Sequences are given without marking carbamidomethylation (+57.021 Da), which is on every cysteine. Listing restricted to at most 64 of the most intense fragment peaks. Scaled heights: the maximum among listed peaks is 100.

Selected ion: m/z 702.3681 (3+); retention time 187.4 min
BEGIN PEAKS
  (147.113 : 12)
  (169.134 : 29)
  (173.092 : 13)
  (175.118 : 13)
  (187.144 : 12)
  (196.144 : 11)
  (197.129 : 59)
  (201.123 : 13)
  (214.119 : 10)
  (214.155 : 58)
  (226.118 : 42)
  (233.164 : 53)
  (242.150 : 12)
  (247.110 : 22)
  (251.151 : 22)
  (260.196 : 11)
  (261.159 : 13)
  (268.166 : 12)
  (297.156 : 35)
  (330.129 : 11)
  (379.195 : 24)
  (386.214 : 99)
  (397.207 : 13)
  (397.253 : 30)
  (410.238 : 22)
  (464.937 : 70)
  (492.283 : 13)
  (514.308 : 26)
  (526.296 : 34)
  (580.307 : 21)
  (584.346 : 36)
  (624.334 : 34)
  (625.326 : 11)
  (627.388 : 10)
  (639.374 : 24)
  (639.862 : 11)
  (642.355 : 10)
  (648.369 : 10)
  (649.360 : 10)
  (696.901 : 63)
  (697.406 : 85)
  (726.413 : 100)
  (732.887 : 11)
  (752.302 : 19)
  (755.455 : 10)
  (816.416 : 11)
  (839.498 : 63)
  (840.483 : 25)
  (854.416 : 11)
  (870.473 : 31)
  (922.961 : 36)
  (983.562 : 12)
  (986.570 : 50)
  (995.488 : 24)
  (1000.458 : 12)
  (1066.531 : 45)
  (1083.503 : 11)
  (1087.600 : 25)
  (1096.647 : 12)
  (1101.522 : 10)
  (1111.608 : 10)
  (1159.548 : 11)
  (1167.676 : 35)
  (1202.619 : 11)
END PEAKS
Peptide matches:
1) QIATLDFNDTFLSIEHLK (99%)
Modified residues: none
Theoretical neutral mass: 2104.0841 Da
Share of listed intensity explained: 30%
Bonds covered: 12 of 17
Observed mass: 2104.082 Da
Annotated peaks:
BEGIN PEAKS
  (147.113 : 12) <y1>
  (169.134 : 29) <n/a>
  (173.092 : 13) <n/a>
  (175.118 : 13) <n/a>
  (187.144 : 12) <n/a>
  (196.144 : 11) <n/a>
  (197.129 : 59) <n/a>
  (201.123 : 13) <n/a>
  (214.119 : 10) <n/a>
  (214.155 : 58) <a2>
  (226.118 : 42) <n/a>
  (233.164 : 53) <n/a>
  (242.150 : 12) <b2>
  (247.110 : 22) <n/a>
  (251.151 : 22) <n/a>
  (260.196 : 11) <y2>
  (261.159 : 13) <n/a>
  (268.166 : 12) <n/a>
  (297.156 : 35) <n/a>
  (330.129 : 11) <n/a>
  (379.195 : 24) <n/a>
  (386.214 : 99) <n/a>
  (397.207 : 13) <b4-NH3>
  (397.253 : 30) <y3>
  (410.238 : 22) <n/a>
  (464.937 : 70) <n/a>
  (492.283 : 13) <n/a>
  (514.308 : 26) <n/a>
  (526.296 : 34) <y4>
  (580.307 : 21) <n/a>
  (584.346 : 36) <n/a>
  (624.334 : 34) <b6-H2O>
  (625.326 : 11) <b6-NH3>
  (627.388 : 10) <n/a>
  (639.374 : 24) <y5>
  (639.862 : 11) <n/a>
  (642.355 : 10) <b6>
  (648.369 : 10) <n/a>
  (649.360 : 10) <n/a>
  (696.901 : 63) <n/a>
  (697.406 : 85) <n/a>
  (726.413 : 100) <y6>
  (732.887 : 11) <n/a>
  (752.302 : 19) <n/a>
  (755.455 : 10) <n/a>
  (816.416 : 11) <n/a>
  (839.498 : 63) <y7>
  (840.483 : 25) <n/a>
  (854.416 : 11) <n/a>
  (870.473 : 31) <n/a>
  (922.961 : 36) <n/a>
  (983.562 : 12) <n/a>
  (986.570 : 50) <y8>
  (995.488 : 24) <n/a>
  (1000.458 : 12) <b9-H2O>
  (1066.531 : 45) <n/a>
  (1083.503 : 11) <n/a>
  (1087.600 : 25) <y9>
  (1096.647 : 12) <n/a>
  (1101.522 : 10) <b10-H2O>
  (1111.608 : 10) <n/a>
  (1159.548 : 11) <n/a>
  (1167.676 : 35) <n/a>
  (1202.619 : 11) <y10>
END PEAKS

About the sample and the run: The sample derives from Homo sapiens. Experimental condition: strain: LoVo. For these spectra the fragmentation method was HCD.